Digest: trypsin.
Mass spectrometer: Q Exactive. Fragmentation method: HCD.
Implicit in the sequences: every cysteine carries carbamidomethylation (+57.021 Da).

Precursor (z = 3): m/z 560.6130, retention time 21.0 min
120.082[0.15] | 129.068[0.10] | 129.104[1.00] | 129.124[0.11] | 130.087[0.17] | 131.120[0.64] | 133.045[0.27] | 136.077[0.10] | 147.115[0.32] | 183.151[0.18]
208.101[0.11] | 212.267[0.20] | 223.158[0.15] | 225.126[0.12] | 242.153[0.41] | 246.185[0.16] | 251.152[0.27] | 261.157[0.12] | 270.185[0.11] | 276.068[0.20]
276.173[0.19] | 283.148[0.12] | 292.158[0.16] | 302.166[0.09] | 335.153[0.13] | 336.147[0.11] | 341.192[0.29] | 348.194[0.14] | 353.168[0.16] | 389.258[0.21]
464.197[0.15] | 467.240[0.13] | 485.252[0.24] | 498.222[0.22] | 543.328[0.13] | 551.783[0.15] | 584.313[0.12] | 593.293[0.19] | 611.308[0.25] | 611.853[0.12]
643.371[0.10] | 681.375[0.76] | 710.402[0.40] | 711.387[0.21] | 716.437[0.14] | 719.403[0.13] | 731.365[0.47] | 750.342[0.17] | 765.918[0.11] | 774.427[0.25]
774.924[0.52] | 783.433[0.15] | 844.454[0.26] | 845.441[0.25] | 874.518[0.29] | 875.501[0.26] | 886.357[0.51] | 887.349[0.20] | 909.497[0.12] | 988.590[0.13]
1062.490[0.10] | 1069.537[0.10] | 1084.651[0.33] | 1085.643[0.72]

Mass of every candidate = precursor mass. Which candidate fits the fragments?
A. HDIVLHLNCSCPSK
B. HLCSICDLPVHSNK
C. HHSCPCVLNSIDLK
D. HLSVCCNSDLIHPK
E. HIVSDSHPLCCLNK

B (HLCSICDLPVHSNK).

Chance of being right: 0.99
Fragment ions: 129.104: y1-H2O; 681.375: y6; 886.357: b7; 147.115: y1; 341.192: y6++; 133.045: imm(C(cam)); 251.152: b2; 611.308: b5; 485.252: y4; 498.222: b4; 593.293: b5-H2O; 130.087: y1-NH3; 223.158: a2; 348.194: y3; 467.240: y4-H2O; 261.157: y2; 584.313: y5; 909.497: y8; 1069.537: y9